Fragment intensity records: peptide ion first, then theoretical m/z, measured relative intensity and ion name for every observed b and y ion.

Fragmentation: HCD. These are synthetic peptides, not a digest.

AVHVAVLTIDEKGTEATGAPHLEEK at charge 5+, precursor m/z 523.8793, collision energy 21
147.11 6 y1+
171.11 5 b2+
276.16 8 y2+
289.18 2 b6++
308.17 4 b3+
345.72 8 b7++
376.70 7 y6++
396.24 13 b8++
407.24 5 b4+
440.73 5 y8++
478.28 12 b5+
489.92 4 y14+++
491.25 10 y9++
518.28 26 y4+
526.77 11 y10++
532.93 12 y15+++
571.28 98 y16+++
577.35 58 b6+
608.97 75 y17+++
642.65 100 y18+++
670.33 5 y13++
680.35 10 y19+++
690.43 19 b7+
752.39 8 y6+
791.48 8 b8+
856.41 4 y16++
880.45 4 y8+

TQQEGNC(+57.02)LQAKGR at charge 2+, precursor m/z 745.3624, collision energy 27
230.11 100 b2+
232.14 96 y2+
360.24 34 y3+
431.27 59 y4+
566.78 32 y10++
630.81 73 y11++
832.45 29 y7+
1003.51 67 y9+
1130.49 26 b10+
1132.55 72 y10+
1260.61 67 y11+

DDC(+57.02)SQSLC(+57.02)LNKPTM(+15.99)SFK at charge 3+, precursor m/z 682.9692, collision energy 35
147.11 100 y1+
231.06 47 b2+
294.18 25 y2+
381.21 11 y3+
391.09 23 b3+
621.30 18 y10++
629.30 6 y5+
677.85 7 y11++
721.36 22 y12++
726.35 46 y6+
785.39 13 y13++
828.91 24 y14++
854.44 14 y7+
968.49 8 y8+
1081.57 9 y9+
1241.60 7 y10+